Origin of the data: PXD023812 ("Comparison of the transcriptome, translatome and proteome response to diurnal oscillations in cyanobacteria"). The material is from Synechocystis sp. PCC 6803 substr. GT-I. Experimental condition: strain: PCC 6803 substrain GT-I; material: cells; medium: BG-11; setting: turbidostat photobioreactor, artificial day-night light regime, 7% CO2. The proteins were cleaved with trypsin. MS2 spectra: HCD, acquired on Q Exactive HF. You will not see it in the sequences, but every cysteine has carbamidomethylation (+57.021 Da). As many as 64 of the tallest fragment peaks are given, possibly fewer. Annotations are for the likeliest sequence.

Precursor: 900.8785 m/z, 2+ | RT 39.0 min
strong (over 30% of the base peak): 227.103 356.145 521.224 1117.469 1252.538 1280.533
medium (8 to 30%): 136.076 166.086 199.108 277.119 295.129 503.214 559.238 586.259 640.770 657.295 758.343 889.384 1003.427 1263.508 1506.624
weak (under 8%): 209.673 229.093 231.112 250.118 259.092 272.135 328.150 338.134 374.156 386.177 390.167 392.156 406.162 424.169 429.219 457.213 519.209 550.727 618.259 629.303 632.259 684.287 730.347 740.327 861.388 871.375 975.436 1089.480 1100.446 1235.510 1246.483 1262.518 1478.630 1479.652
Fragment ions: 1280.533 [b(11)], 521.224 [y(4)], 1252.538 [a(11)], 356.145 [int(PEE)], 227.103 [int(PE)], 1117.469 [b(10)], 277.119 [y(2)-H2O], 199.108 [int(PE-CO)], 136.076 [imm(Y)], 640.770 [b(11)++], 889.384 [b(8)], 1003.427 [b(9)], 586.259 [b(5)], 503.214 [y(4)-H2O], 657.295 [b(6)], 1263.508 [b(11)-NH3], 758.343 [b(7)], 559.238 [b(10)++], 295.129 [y(2)], 166.086 [y(1)], 1506.624 [b(13)], 684.287 [y(5)], 1089.480 [a(10)], 1100.446 [b(10)-NH3], 259.092 [int(EE)], 861.388 [a(8)], 740.327 [b(7)-H2O], 457.213 [b(4)], 550.727 [b(10)-NH3++], 406.162 [y(3)-H2O], 424.169 [y(3)], 632.259 [b(11)-NH3++], 519.209 [int(YPEE)], 338.134 [int(PEE-H2O)], 229.093 [int(NN)], 392.156 [int(NNY)], 386.177 [b(3)], 730.347 [a(7)], 272.135 [b(2)], 1478.630 [a(13)], 1262.518 [b(11)-H2O], 390.167 [int(YPE)], 871.375 [b(8)-H2O], 629.303 [a(6)], 975.436 [a(9)], 429.219 [a(4)]
Candidate: RDNAEATMNNYPEEF
Confidence: firm, 99%
Runners-up: none in contention
Modifications: none
Molecular formula: C75H109N21O29S
Bonds covered: 13 of 14
Protein match: Single-stranded DNA-binding protein 1 (ssb, Q55499)
Location: 107-121
Organism: Synechocystis sp.
Observed mass: 1799.742 Da